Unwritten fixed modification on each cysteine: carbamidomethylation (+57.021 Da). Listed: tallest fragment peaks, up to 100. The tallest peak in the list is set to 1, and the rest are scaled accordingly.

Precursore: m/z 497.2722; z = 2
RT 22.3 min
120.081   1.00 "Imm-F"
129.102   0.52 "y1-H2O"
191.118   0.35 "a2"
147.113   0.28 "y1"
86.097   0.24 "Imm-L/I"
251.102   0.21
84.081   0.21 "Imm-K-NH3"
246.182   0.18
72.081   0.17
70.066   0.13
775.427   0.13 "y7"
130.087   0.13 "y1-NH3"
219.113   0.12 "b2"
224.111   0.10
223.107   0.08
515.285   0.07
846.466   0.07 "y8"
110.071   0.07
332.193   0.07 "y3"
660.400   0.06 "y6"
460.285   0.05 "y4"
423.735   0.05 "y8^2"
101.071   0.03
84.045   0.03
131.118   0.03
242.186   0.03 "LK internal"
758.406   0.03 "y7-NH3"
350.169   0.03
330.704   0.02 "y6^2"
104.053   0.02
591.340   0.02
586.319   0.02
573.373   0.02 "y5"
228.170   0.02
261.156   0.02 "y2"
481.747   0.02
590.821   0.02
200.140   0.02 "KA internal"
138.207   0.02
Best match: FADSLKANK (almost certain, 99%)
Formula: C44H72N12O14
Precursor mass error: +0.8 ppm
Cleavages seen: 8 of 8
Source protein: Uncharacterized protein (DPMN_141142, A0A9D4JJM3)
Location: 123-131
Neutral mass: 992.530 Da

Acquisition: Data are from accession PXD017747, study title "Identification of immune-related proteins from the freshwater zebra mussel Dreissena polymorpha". Sample species: Dreissena polymorpha. The digest was prepared with trypsin. Acquisition instrument: Q Exactive HF.